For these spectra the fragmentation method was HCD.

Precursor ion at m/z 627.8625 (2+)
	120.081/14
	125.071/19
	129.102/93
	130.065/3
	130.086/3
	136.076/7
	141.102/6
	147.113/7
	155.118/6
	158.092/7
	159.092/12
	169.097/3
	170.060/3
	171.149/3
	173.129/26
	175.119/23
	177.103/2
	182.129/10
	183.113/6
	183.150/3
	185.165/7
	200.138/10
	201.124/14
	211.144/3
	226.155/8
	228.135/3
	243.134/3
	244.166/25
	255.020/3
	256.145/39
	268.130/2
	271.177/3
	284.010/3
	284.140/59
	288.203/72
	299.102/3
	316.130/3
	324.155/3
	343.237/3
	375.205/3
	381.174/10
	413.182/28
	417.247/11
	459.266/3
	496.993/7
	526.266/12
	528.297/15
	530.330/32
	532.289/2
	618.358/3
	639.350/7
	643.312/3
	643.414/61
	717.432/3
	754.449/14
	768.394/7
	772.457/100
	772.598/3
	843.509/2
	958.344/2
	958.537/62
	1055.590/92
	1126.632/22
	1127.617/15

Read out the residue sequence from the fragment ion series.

Precursor m/z 627.8625, charge 2+, neutral mass 1253.710 Da.

The y ladder begins at 19.018 (water plus a proton) and is read from the C-terminus:
y1 175.119: +156.101 = R
y2 288.203: +113.084 = L/I
y3 417.247: +129.044 = E
y4 530.330: +113.083 = L/I
y5 643.414: +113.084 = L/I
y6 772.457: +129.043 = E
y7 958.537: +186.080 = W
y8 1055.590: +97.053 = P
y9 1126.632: +71.042 = A
Whole peptide (MH+) minus the last y ion: 128.09 = K

Peptide matched to the spectrum: KAPWELLELR, computed mass 1253.713 Da. Caveat: nothing in these steps tells L from I.

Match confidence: confident
Annotated peaks: 175.119 = y1+ +R, 288.203 = y2+ +L, 417.247 = y3+ +E, 530.330 = y4+ +L, 643.414 = y5+ +L, 772.457 = y6+ +E, 958.537 = y7+ +W, 1055.590 = y8+ +P, 528.297 = y8++, 1126.632 = y9+ +A, 200.138 = b2+ +KA, 158.092 = y1-NH3+, 271.177 = y2-NH3+, 754.449 = y6-H2O+, 182.129 = b2-H2O+, 183.113 = b2-NH3+, 141.102 = int. AP-CO, 169.097 = int. AP, 243.134 = int. EL, 256.145 = int. PW-CO, 284.140 = int. PW, 316.130 = int. WE, 413.182 = int. PWE, 526.266 = int. PWEL, 639.350 = int. PWELL, 768.394 = int. PWELLE, 159.092 = imm(W)